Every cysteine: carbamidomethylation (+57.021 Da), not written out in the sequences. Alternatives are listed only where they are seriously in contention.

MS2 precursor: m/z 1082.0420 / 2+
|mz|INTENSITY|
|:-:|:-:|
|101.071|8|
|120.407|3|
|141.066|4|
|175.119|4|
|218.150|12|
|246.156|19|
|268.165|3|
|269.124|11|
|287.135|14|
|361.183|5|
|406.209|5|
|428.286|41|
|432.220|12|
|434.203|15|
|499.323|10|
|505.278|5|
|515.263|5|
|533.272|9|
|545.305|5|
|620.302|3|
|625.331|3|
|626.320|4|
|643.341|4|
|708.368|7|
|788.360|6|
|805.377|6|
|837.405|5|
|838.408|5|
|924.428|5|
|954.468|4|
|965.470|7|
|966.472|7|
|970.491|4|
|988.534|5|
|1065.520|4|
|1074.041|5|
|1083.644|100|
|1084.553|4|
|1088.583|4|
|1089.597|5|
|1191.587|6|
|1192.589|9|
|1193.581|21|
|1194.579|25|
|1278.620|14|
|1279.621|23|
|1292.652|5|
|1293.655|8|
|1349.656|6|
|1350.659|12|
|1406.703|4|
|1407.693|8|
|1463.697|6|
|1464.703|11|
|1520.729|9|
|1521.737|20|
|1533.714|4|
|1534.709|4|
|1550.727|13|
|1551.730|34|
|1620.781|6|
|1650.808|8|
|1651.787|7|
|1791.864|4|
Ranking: {"ATLSGNVNNVLDQEYIADAR": 0.99}
Error: +4.2 ppm | Intensity explained: 26% | Cleavages seen: 12 of 19 | Precursor neutral mass: 2162.069 Da | Order not fixed by the main ion series: A1-V7, L11-D12
Identified fragments: Imm-Q = 101.071 | y(1) = 175.119 | y(2) = 246.156 | b(3)-H2O = 268.165 | y(3) = 361.183 | y(4) = 432.220 | y(5) = 545.305 | b(7)-H2O = 625.331 | b(7)-NH3 = 626.320 | b(7) = 643.341 | y(6) = 708.368 | y(7) = 837.405 | y(7) isotope = 838.408 | y(8) = 965.470 | y(8) isotope = 966.472 | b(10) = 970.491 | y(10) = 1193.581 | y(10) isotope = 1194.579 | y(11) = 1292.652 | y(12) = 1406.703 | y(13) = 1520.729

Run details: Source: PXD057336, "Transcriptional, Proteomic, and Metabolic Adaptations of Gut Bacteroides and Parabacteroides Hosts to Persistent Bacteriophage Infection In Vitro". Digestion enzyme: trypsin. Which instrument and fragmentation? Orbitrap Exploris 480 and HCD.